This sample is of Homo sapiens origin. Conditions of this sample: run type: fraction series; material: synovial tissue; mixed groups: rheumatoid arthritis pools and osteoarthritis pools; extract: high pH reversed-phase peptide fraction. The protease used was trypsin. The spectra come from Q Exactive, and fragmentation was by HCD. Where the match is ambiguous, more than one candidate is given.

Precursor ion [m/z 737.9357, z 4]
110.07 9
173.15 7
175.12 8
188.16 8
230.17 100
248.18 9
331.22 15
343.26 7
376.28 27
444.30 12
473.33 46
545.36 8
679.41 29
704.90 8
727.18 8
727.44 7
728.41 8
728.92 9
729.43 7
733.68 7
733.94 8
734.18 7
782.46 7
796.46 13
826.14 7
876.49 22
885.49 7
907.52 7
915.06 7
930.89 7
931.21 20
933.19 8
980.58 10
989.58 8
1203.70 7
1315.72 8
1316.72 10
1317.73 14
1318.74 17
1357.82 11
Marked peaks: 376.28 (y1), 473.33 (y2), 1357.82 (y8), 679.41 (y8(2+)), 915.06 (y10(2+)), 980.58 (y11(2+)), 331.22 (b1), 444.30 (b2), 545.36 (b3), 876.49 (b6), 989.58 (b7), 796.46 (b10(2+)), 826.14 (b16(3+)), 729.43 (b5-H2O), 733.68 (p-NH3(4+)), 885.49 (internal PEETAK[+229.1629]), 230.17 (tag ion), 733.94 (p-NH3(4+) M+1), 734.18 (p-NH3(4+) M+2)
Proposed peptides:
* [+229.1629]-TITTTEIMNK[+229.1629]PEETAK[+229.1629]PK[+229.1629], confident, 99%
Modified residues: a TMT 6/10/11-plex tag on the N-terminus, a TMT 6/10/11-plex tag on K10, a TMT 6/10/11-plex tag on K16 and a TMT 6/10/11-plex tag on K18 | Monoisotopic mass: 2947.7075 Da | Share of listed intensity explained: 64% | Backbone bonds with an ion: 9 of 17 | Source protein: Proteoglycan 4 (PRG4, Q92954) | Organism: Homo sapiens | Observed mass: 2947.714 Da | Residues whose order the peaks leave open: T4-E6, N9-K10, P11-K16